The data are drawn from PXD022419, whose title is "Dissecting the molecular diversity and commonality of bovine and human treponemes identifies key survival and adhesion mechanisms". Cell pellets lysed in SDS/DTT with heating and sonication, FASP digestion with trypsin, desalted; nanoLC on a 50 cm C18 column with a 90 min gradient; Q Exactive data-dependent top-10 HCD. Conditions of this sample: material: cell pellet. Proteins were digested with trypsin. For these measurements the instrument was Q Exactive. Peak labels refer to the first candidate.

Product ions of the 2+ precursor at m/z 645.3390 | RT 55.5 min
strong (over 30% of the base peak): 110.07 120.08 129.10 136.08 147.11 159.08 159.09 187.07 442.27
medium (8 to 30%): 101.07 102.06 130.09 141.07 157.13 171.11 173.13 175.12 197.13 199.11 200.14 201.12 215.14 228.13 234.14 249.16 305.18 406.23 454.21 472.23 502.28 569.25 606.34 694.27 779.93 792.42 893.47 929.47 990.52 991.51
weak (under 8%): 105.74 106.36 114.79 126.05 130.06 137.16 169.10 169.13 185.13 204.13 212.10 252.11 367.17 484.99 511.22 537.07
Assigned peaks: 102.06 [immonium E] | 129.10 [y1-H2O] | 130.09 [y1-NH3] | 147.11 [y1] | 159.08 [a2] | 159.09 [immonium W] | 187.07 [b2] | 234.14 [y2] | 305.18 [y3] | 406.23 [y4] | 502.28 [y5-NH3] | 606.34 [y6] | 792.42 [y7] | 893.47 [y8] | 990.52 [y9]
Candidates, best first:
1) GELPTWSITASK (confidence 0.99)
Monoisotopic mass: 1288.6663 Da
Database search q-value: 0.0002
Protein match: PEGA domain-containing protein (HMPREF9195_01715, A0AA87NKN5)
Residues: 25-36
Observed mass: 1288.663 Da
Residues whose order the peaks leave open: G1-E2, S7-I8